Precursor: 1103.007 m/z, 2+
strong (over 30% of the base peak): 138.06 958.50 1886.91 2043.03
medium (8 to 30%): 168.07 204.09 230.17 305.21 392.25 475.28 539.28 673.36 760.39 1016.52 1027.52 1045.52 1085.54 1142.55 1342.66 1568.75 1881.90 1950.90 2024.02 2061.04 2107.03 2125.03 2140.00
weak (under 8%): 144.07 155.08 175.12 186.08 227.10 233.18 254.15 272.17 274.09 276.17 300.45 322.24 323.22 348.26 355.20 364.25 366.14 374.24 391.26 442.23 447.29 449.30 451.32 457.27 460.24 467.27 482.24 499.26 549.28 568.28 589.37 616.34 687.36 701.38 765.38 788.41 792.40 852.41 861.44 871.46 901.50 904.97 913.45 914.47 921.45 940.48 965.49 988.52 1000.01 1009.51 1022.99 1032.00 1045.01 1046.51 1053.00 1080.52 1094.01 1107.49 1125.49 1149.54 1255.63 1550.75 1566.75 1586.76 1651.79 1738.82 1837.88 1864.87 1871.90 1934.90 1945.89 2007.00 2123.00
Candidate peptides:
1. [TMTpro]-SM[Oxidation]PESLDS[Phospho]PTSGRPGVTS (99%)
Formula: C81[13C]7H147N22[15N]2O37PS; Matched intensity: 38%; Peptide ends: one end was not made by the enzyme; Residues whose order the peaks leave open: P3-E4, P14-S18
Assignments: 254.15: internal PGV; 305.21: whole tag; 355.20: internal PGVT; 364.25: a1+; 392.25: b1+; 442.23: y5-H2O+; 460.24: y5+; 475.28: b2-CH4SO+; 499.26: internal PTSGR; 539.28: b2+; 616.34: y6+; 673.36: y7+; 701.38: b4-CH4SO+; 760.39: y8+; 765.38: b4+; 788.41: b5-CH4SO+; 852.41: b5+; 861.44: y9+; 901.50: b6-CH4SO+; 940.48: y10-H2O+; 958.50: y10+; 965.49: b6+; 1016.52: b7-CH4SO+; 1027.52: y11-H3PO4+; 1080.52: b7+; 1094.01: precursor-H2O++; 1107.49: y11-H2O+; 1125.49: y11+; 1142.55: y12-H3PO4+; 1149.54: b8-H3PO4+; 1255.63: y13-H3PO4+; 1342.66: y14-H3PO4+; 1568.75: y16-H3PO4+

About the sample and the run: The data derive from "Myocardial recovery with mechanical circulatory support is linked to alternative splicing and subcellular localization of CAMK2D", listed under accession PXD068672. Organism: Homo sapiens. Sample conditions: material: left ventricular myocardium. Cleavage enzyme: trypsin. The instrument in this experiment was Q Exactive HF-X. These are deconvoluted peaks, so an ion of higher charge, the precursor included, can appear at its 1+ m/z.